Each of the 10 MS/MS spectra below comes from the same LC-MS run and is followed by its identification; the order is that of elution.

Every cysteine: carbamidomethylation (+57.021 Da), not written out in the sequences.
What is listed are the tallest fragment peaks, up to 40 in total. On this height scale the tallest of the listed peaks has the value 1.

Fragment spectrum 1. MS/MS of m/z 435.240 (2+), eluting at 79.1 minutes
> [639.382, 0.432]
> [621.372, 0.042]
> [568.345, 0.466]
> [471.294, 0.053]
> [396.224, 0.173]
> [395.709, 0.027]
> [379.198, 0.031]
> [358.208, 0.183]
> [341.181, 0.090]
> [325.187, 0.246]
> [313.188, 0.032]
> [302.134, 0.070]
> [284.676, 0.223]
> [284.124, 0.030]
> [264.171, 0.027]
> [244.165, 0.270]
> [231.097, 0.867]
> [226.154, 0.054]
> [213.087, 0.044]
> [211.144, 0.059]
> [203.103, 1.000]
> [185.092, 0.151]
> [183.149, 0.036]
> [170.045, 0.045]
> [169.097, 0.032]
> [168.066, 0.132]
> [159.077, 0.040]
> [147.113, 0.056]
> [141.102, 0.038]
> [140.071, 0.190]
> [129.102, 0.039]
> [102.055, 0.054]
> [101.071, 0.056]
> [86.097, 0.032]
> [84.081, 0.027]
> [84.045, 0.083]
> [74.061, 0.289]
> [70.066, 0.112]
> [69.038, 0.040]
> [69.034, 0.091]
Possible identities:
1. ETPLQGPK	0.85
2. anything else	0.15
Residues the ladder does not order: E1-T2, P3-G6
Peaks accounted for: 70.066 is Imm-P; 74.061 is Imm-T; 84.045 is Imm-E-H2O; 84.081 is Imm-K-NH3; 86.097 is Imm-L/I; 101.071 is Imm-Q; 102.055 is a1; 129.102 is y1-H2O; 147.113 is y1; 183.149 is internal PL-CO; 203.103 is a2; 211.144 is internal PL; 213.087 is b2-H2O; 226.154 is y2-H2O; 231.097 is b2; 244.165 is y2; 396.224 is internal PLQG; 639.382 is y6

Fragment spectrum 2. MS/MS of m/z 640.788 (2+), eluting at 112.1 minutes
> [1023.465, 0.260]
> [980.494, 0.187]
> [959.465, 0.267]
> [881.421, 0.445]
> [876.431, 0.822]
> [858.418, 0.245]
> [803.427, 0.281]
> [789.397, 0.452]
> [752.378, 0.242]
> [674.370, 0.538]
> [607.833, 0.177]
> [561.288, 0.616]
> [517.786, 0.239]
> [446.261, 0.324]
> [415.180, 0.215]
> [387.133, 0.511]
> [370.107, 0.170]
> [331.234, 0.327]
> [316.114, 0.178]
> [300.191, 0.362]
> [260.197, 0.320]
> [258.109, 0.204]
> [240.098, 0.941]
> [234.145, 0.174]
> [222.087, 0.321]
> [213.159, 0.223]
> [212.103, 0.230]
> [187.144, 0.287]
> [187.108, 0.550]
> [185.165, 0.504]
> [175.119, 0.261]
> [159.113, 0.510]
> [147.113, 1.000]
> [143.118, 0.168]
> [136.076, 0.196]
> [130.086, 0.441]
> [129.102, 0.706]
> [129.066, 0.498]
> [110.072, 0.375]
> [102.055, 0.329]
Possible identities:
1. EQM(ox)SDIDDAIK	0.99
Residues the ladder does not order: E1-Q2
Peaks accounted for: 102.055 is a1; 129.102 is y1-H2O; 130.086 is y1-NH3; 147.113 is y1; 240.098 is b2-H2O; 258.109 is b2; 260.197 is y2; 331.234 is y3; 387.133 is b3-H2O; 415.180 is internal IDDA; 446.261 is y4; 561.288 is y5; 674.370 is y6; 789.397 is y7; 858.418 is y8-H2O; 876.431 is y8; 959.465 is y9-CH4SO; 1023.465 is y9

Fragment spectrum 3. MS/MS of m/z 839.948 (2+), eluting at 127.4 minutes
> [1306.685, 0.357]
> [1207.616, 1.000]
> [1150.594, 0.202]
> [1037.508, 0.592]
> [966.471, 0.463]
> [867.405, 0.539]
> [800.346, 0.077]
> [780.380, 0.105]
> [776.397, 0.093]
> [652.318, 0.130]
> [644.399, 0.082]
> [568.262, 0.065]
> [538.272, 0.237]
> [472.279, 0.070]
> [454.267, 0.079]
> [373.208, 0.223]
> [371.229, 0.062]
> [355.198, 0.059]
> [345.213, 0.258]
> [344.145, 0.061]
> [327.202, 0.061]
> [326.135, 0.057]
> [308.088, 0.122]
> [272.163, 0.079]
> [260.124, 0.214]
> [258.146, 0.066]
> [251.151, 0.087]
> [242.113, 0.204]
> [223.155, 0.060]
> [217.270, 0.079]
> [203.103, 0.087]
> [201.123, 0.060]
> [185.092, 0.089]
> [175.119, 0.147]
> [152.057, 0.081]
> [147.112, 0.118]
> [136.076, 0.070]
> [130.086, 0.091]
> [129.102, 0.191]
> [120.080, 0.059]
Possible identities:
1. TTGLVGLAVSQNPHER	0.99
Residues the ladder does not order: P13-E15
Peaks accounted for: 175.119 is y1; 185.092 is b2-H2O; 203.103 is b2; 242.113 is b3-H2O; 258.146 is internal AVS; 260.124 is b3; 327.202 is internal GLVG; 345.213 is a4; 355.198 is b4-H2O; 371.229 is internal TGLV; 373.208 is b4; 454.267 is b5-H2O; 472.279 is b5; 538.272 is y4; 652.318 is y5; 780.380 is y6; 867.405 is y7; 966.471 is y8; 1037.508 is y9; 1150.594 is y10; 1207.616 is y11; 1306.685 is y12

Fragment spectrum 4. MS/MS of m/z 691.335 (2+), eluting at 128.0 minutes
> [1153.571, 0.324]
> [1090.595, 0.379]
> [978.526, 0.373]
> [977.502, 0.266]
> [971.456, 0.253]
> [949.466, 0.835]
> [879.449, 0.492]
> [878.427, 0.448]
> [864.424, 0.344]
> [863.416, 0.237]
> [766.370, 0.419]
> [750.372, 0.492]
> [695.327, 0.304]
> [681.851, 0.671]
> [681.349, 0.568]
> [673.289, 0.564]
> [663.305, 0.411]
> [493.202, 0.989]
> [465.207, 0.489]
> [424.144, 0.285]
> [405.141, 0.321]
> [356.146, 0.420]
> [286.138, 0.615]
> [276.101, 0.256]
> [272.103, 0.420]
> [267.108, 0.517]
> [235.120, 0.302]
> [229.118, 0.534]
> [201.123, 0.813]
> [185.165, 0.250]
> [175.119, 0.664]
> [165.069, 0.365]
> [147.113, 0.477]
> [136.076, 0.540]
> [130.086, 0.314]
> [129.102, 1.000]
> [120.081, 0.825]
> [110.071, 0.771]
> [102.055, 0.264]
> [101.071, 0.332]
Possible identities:
1. DLGFAQNTATSTR	0.90
Residues the ladder does not order: D1-L2, N7-T12
Peaks accounted for: 101.071 is Imm-Q; 120.081 is Imm-F; 175.119 is y1; 201.123 is a2; 229.118 is b2; 286.138 is b3; 750.372 is y7; 878.427 is y8; 949.466 is y9; 1153.571 is y11
Probable second peptide in the scan: M(ox)QEVLAGQDFTK/2 at m/z 691.84, with 147.113 is y1; 276.101 is b2; 405.141 is b3; 766.370 is y7; 879.449 is y8; 978.526 is y9

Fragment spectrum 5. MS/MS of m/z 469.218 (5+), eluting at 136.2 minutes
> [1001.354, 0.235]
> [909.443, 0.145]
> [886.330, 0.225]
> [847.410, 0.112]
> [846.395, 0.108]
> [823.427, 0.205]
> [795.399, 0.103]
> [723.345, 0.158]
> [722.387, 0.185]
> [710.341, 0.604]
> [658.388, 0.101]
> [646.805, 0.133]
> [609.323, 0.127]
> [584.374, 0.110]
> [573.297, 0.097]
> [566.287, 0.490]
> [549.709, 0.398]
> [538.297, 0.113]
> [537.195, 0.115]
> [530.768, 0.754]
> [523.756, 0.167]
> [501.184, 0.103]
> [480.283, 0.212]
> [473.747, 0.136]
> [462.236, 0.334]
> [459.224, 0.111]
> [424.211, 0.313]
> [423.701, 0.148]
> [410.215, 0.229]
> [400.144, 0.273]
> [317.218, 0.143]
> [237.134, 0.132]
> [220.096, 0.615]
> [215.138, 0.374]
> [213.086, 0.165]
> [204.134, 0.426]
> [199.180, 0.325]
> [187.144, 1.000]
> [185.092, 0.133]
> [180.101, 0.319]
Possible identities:
1. TLFHNPHVNALPDGYEHHDE	0.99
Residues the ladder does not order: T1-L2, F3-H7, G14-E16, H18-E20
Peaks accounted for: 185.092 is internal PD-CO; 187.144 is a2; 213.086 is internal PD; 215.138 is b2; 237.134 is internal HV; 400.144 is y3; 424.211 is b7^2; 473.747 is b8^2; 501.184 is y8^2; 530.768 is b9^2; 537.195 is y4; 549.709 is y9^2; 566.287 is b10^2; 847.410 is b7; 886.330 is y7; 1001.354 is y8
Probable second peptide in the scan: LM(ox)VHNWEYLGK/3 at m/z 469.24, with 204.134 is y2; 317.218 is y3; 480.283 is y4; 609.323 is y5; 795.399 is y6; 909.443 is y7

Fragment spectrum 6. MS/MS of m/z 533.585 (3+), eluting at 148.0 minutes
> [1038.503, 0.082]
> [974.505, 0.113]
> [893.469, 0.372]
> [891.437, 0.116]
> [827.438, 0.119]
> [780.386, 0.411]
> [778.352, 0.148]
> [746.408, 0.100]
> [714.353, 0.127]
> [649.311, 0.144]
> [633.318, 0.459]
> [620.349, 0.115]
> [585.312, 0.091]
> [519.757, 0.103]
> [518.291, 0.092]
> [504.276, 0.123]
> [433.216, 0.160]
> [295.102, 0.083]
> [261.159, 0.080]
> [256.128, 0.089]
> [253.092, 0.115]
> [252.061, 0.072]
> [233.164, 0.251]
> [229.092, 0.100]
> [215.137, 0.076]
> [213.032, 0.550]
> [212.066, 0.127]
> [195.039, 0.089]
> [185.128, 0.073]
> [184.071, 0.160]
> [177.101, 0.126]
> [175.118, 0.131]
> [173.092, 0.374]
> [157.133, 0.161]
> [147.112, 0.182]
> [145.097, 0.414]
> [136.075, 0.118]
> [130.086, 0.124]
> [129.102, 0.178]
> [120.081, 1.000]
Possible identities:
1. NNGAGFFLEHM(ox)AFK	0.90
Residues the ladder does not order: G3-F6, H10-F13
Peaks accounted for: 120.081 is Imm-F; 129.102 is y1-H2O; 130.086 is y1-NH3; 147.112 is y1; 212.066 is b2-NH3; 229.092 is b2; 519.757 is y8^2; 585.312 is y5-CH4SO; 649.311 is y5; 714.353 is y6-CH4SO; 778.352 is y6; 827.438 is y7-CH4SO; 891.437 is y7; 974.505 is y8-CH4SO; 1038.503 is y8
Probable second peptide in the scan: TALFEEISR/2 at m/z 533.28, with 173.092 is b2; 175.118 is y1; 504.276 is y4; 633.318 is y5; 780.386 is y6; 893.469 is y7

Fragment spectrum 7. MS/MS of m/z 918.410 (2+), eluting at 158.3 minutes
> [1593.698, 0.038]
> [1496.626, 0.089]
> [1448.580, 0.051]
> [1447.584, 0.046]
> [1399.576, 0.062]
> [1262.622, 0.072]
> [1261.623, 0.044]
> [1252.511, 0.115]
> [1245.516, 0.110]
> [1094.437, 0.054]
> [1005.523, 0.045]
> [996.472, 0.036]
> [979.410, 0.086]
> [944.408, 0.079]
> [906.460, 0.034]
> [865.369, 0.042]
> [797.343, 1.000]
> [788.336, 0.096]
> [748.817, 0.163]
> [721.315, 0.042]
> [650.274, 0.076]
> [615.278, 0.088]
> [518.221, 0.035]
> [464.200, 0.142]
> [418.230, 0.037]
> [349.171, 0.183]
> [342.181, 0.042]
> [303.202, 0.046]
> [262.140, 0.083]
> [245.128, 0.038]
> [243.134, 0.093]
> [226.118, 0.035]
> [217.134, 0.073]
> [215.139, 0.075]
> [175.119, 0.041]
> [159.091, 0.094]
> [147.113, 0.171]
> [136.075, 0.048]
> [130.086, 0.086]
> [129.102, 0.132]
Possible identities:
1. LEPPFGTDNGSAWDSDK	0.99
Residues the ladder does not order: L1-E2, G6-T7, G10-S11
Peaks accounted for: 129.102 is y1-H2O; 130.086 is y1-NH3; 147.113 is y1; 159.091 is Imm-W; 215.139 is a2; 217.134 is internal PF-CO; 243.134 is b2; 245.128 is internal PF; 262.140 is y2; 342.181 is internal PPF; 349.171 is y3; 464.200 is y4; 518.221 is internal PFGTD; 615.278 is internal PPFGTD; 650.274 is y5; 721.315 is y6; 748.817 is y14^2; 788.336 is y15-H2O^2; 797.343 is y15^2; 865.369 is y8; 979.410 is y9; 1094.437 is y10; 1252.511 is y12; 1399.576 is y13; 1496.626 is y14

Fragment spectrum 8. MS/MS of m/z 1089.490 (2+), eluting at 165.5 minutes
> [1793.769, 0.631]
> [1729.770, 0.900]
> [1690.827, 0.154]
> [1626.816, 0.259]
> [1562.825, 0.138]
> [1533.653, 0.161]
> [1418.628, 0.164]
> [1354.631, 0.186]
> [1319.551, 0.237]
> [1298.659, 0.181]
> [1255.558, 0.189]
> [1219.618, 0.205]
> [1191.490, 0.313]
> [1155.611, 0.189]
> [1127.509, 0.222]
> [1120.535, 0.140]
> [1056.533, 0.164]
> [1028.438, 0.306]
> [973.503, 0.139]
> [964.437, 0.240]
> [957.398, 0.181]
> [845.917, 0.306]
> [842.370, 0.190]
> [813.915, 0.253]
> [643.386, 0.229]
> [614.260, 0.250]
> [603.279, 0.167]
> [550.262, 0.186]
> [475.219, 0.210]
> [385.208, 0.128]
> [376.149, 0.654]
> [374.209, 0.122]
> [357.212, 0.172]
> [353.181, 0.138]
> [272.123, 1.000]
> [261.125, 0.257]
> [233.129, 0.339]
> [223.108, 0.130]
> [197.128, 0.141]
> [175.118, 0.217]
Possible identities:
1. AAEIPYDVQYADIDYM(ox)ER	0.99
Residues the ladder does not order: A1-E3, P5-Y6, I13-D14, Y15-E17
Peaks accounted for: 175.118 is y1; 272.123 is b3; 357.212 is a4; 374.209 is internal IPY; 376.149 is internal PYD; 385.208 is b4; 475.219 is internal PYDV; 550.262 is y4-CH4SO; 603.279 is internal PYDVQ; 614.260 is y4; 842.370 is y6; 957.398 is y7; 964.437 is y8-CH4SO; 1028.438 is y8; 1191.490 is y9; 1255.558 is y10-CH4SO; 1319.551 is y10; 1354.631 is y11-CH4SO; 1418.628 is y11; 1533.653 is y12; 1729.770 is y14-CH4SO; 1793.769 is y14

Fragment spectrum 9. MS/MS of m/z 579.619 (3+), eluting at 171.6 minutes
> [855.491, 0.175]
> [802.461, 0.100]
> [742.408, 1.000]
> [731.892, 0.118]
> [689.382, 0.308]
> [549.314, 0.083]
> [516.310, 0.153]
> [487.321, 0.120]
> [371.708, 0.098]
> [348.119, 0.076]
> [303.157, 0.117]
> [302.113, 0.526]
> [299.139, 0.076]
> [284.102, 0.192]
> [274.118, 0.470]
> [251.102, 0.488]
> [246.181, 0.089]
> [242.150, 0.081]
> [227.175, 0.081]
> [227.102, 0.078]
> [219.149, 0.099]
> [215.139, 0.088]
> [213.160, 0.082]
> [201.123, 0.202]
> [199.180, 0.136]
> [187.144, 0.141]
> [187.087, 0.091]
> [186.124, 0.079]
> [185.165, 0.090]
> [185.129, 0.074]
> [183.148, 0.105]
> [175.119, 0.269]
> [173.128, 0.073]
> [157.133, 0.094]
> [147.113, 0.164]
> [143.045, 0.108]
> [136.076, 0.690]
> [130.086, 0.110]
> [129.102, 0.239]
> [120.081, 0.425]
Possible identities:
1. DYSAYYATISDLQVK	0.90
Residues the ladder does not order: D1-T8, S10-D11, L12-Q13
Peaks accounted for: 129.102 is y1-H2O; 130.086 is y1-NH3; 136.076 is Imm-Y; 147.113 is y1; 246.181 is y2; 251.102 is a2; 348.119 is b3-H2O; 487.321 is y4; 689.382 is y6; 802.461 is y7

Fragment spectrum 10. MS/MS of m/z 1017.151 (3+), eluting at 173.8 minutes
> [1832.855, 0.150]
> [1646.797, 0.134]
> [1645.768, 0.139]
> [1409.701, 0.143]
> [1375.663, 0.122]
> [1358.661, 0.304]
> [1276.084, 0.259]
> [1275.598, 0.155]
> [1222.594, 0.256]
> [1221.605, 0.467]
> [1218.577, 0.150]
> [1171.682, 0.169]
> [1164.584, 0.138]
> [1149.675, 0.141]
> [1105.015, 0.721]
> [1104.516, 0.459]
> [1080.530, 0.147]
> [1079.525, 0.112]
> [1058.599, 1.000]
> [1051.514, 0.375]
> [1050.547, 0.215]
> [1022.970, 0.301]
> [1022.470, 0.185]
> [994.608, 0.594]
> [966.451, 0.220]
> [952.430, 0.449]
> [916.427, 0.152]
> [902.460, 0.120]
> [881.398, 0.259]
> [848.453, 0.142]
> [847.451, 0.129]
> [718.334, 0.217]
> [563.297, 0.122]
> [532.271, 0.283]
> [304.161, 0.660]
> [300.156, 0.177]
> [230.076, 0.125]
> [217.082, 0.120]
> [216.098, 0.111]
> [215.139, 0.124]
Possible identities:
1. VAESLDNIFQTGESAEHGLVAYADLDER	0.99
Residues the ladder does not order: V1-E3, S4-I8, F9-T11, S14-E16, A23-D24, L25-D26, E27-R28
Peaks accounted for: 217.082 is internal ES; 230.076 is internal DN; 300.156 is b3; 304.161 is y2; 532.271 is y4; 718.334 is y6; 881.398 is y7; 916.427 is y17^2; 952.430 is y8; 1022.470 is y19-NH3^2; 1022.970 is y19-NH3^2 M+1; 1051.514 is y9; 1104.516 is y20^2; 1105.015 is y20^2 M+1; 1164.584 is y10; 1218.577 is b11; 1221.605 is y11; 1275.598 is b12; 1358.661 is y12; 1375.663 is y25^2; 1645.768 is y15

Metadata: The sample comes from Danio rerio. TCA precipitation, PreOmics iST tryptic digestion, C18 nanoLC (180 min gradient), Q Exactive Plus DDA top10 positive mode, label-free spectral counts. Experimental condition: material: whole brain homogenate. Digestion enzyme: trypsin.